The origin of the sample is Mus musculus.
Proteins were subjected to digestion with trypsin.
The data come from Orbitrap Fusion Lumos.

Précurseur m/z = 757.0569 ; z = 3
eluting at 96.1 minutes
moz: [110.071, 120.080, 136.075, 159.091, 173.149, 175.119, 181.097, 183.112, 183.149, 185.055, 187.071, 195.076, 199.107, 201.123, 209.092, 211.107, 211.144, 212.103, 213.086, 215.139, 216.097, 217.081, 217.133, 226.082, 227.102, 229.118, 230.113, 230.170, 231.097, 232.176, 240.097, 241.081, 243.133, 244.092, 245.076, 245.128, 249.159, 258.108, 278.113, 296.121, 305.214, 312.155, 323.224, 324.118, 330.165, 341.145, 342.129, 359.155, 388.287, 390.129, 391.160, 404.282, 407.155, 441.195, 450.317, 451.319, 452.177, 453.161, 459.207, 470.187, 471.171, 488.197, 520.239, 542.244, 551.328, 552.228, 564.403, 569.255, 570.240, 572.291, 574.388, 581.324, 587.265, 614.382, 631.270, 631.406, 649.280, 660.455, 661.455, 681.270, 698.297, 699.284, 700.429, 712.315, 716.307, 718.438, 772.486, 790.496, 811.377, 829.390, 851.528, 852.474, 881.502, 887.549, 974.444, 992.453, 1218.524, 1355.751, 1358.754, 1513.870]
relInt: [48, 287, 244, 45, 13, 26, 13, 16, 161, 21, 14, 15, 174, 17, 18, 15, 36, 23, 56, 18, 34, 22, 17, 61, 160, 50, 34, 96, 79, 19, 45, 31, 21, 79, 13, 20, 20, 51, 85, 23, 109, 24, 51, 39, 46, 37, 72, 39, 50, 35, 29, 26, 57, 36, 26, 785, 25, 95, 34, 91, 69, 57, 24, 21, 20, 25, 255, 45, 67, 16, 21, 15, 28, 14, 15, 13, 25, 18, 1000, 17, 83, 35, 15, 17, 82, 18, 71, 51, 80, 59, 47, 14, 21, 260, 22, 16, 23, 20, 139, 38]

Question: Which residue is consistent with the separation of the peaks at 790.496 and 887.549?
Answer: A difference of 97.053 is observed; it matches proline (P), residue mass 97.053.

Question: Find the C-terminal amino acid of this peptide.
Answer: K, that is, lysine.

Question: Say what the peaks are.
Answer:
* 451.319 = y1
* 564.403 = y2
* 661.455 = y3
* 790.496 = y4
* 887.549 = y5
* 258.108 = b2
* 359.155 = b3
* 488.197 = b4
* 587.265 = b5
* 716.307 = b6
* 829.390 = b7
* 992.453 = b8
* 772.486 = y4-H2O
* 240.097 = b2-H2O
* 241.081 = b2-NH3
* 341.145 = b3-H2O
* 342.129 = b3-NH3
* 470.187 = b4-H2O
* 471.171 = b4-NH3
* 569.255 = b5-H2O
* 570.240 = b5-NH3
* 698.297 = b6-H2O
* 699.284 = b6-NH3
* 811.377 = b7-H2O
* 974.444 = b8-H2O
* 230.113 = a2
* 183.149 = internal PI-CO
* 199.107 = internal PE-CO
* 201.123 = internal EV-CO
* 209.092 = internal PE-H2O
* 211.107 = internal EV-H2O
* 211.144 = internal PI
* 213.086 = internal ET-H2O
* 215.139 = internal EL-CO
* 216.097 = internal NE-CO
* 217.133 = internal FP-CO
* 226.082 = internal NE-H2O
* 227.102 = internal PE
* 229.118 = internal EV
* 231.097 = internal ET
* 243.133 = internal EL
* 244.092 = internal NE
* 245.128 = internal FP
* 278.113 = internal YN
* 312.155 = internal TEV-H2O
* 330.165 = internal TEV
* 391.160 = internal NEF
* 407.155 = internal YNE
* 459.207 = internal ETEV
* 520.239 = internal ELYN
* 120.080 = imm. F
* 136.075 = imm. Y
* 305.214 = cleaved tag

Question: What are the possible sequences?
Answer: QETEVELYNEFPEPIK[TMTpro] (very high)